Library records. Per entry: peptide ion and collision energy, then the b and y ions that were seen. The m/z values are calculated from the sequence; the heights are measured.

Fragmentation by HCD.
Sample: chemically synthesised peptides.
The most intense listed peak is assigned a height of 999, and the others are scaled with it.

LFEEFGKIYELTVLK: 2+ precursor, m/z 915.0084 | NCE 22
147.113 / 691 <y1>
260.197 / 999 <y2>
390.202 / 417 <b3>
460.313 / 307 <y4>
519.245 / 245 <b4>
573.397 / 330 <y5>
720.411 / 601 <y12(2+)>
784.932 / 873 <y13(2+)>
785.414 / 930 <b13(2+)>
851.430 / 447 <b7>
865.503 / 677 <y7>
964.514 / 496 <b8>
978.587 / 349 <y8>
1106.682 / 321 <y9>
1163.703 / 572 <y10>
1310.772 / 450 <y11>
1682.904 / 302 <b14>

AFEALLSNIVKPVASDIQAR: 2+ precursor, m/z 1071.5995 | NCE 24
175.119 / 65 <y1>
219.113 / 27 <b2>
246.156 / 16 <y2>
348.155 / 36 <b3>
374.215 / 37 <y3>
419.193 / 112 <b4>
487.299 / 324 <y4>
532.277 / 179 <b5>
602.326 / 32 <y5>
645.361 / 172 <b6>
689.358 / 51 <y6>
705.907 / 27 <y13(2+)>
732.393 / 64 <b7>
749.423 / 102 <y14(2+)>
760.395 / 89 <y7>
805.965 / 98 <y15(2+)>
846.436 / 87 <b8>
859.463 / 19 <y8>
862.507 / 54 <y16(2+)>
898.025 / 122 <y17(2+)>
956.516 / 999 <y9>
959.520 / 335 <b9>
962.547 / 44 <y18(2+)>
1036.081 / 33 <y19(2+)>
1058.588 / 192 <b10>
1084.611 / 462 <y10>
1183.679 / 418 <y11>
1186.683 / 40 <b11>
1296.763 / 120 <y12>
1382.804 / 17 <b13>
1410.806 / 111 <y13>
1497.838 / 220 <y14>
1610.922 / 52 <y15>
1655.900 / 77 <b16>
1724.006 / 17 <y16>

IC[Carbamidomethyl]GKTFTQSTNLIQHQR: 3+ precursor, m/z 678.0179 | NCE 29
175.119 / 260 <y1>
220.622 / 62 <y3(2+)>
274.122 / 445 <b2>
284.651 / 57 <y4(2+)>
303.178 / 339 <y2>
341.193 / 92 <y5(2+)>
397.735 / 94 <y6(2+)>
440.236 / 451 <y3>
454.757 / 111 <y7(2+)>
459.238 / 68 <b4>
505.281 / 142 <y8(2+)>
548.797 / 95 <y9(2+)>
560.286 / 79 <b5>
568.295 / 926 <y4>
612.826 / 65 <y10(2+)>
619.795 / 180 <b11(2+)>
663.350 / 264 <y11(2+)>
676.337 / 228 <b12(2+)>
681.379 / 748 <y5>
707.354 / 63 <b6>
736.884 / 182 <y12(2+)>
787.408 / 344 <y13(2+)>
794.463 / 235 <y6>
808.402 / 88 <b7>
851.455 / 216 <y14(2+)>
865.438 / 66 <b15(2+)>
879.966 / 999 <y15(2+)>
908.506 / 350 <y7>
959.981 / 309 <y16(2+)>
1009.554 / 135 <y8>
1096.586 / 247 <y9>
1224.644 / 98 <y10>

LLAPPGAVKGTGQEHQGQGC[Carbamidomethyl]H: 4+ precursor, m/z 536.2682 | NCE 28
156.077 / 76 <y1>
227.175 / 264 <b2>
298.213 / 32 <b3>
316.107 / 7 <y2>
373.129 / 16 <y3>
412.167 / 20 <y7(2+)>
475.209 / 3 <y13(3+)>
476.688 / 4 <y8(2+)>
501.187 / 3 <y4>
531.911 / 2 <y15(3+)>
550.918 / 8 <y16(3+)>
558.209 / 37 <y5>
569.228 / 5 <y10(2+)>
583.269 / 245 <y17(3+)>
615.620 / 999 <y18(3+)>
619.752 / 5 <y11(2+)>
639.299 / 368 <y19(3+)>
648.263 / 33 <y12(2+)>
676.994 / 9 <y20(3+)>
686.267 / 14 <y6>
712.310 / 34 <y13(2+)>
761.844 / 19 <y14(2+)>
797.363 / 23 <y15(2+)>
823.326 / 16 <y7>
825.874 / 38 <y16(2+)>
874.400 / 432 <y17(2+)>
922.926 / 25 <y18(2+)>
952.369 / 5 <y8>
1137.449 / 3 <y10>
1295.518 / 13 <y12>